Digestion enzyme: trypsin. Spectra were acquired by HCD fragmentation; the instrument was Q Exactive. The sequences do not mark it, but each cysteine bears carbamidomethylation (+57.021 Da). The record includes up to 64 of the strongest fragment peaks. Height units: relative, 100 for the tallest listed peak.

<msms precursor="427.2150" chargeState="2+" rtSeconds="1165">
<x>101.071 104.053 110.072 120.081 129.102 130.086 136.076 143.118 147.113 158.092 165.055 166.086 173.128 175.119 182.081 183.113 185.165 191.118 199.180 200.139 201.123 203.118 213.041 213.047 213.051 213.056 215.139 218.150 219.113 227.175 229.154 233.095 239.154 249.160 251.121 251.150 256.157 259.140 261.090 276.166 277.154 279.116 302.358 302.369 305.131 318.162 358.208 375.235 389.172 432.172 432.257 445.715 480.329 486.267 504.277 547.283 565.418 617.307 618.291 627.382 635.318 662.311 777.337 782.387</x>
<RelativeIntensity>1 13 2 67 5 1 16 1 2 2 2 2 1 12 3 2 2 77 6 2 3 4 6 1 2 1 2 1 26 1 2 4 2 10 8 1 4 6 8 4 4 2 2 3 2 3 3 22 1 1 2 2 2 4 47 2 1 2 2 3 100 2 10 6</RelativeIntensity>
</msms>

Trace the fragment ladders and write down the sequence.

The precursor ion (m/z 427.2150, charge 2+) has a neutral mass of 852.415 Da.

Take water plus a proton (19.018) as the start and read the y series from the C-terminus:
y1 175.119: +156.101 = R
y2 276.166: +101.047 = T
y3 375.235: +99.069 = V
y4 504.277: +129.042 = E
y5 635.318: +131.041 = M
y6 782.387: +147.069 = F
Difference between MH+ and the last y ion: 71.04 = A

The matched sequence, AFMEVTR, has a theoretical mass of 852.416 Da.

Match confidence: confident
Fragment assignments: y5 635.318, a2 191.118, F immonium 120.081, y4 504.277, b2 219.113, y3 375.235, M immonium 104.053, y1 175.119, int(FM-28) 251.121, int(ME) 261.090, y2-17 259.140, y6 782.387, y2 276.166, y4-18 486.267, int(ME-28) 233.095, int(VT) 201.123, y3-17 358.208, y5^2 318.162, y1-17 158.092, y5-18 617.307, int(VT-18) 183.113, int(FM) 279.116, y5-17 618.291, int(VT-28) 173.128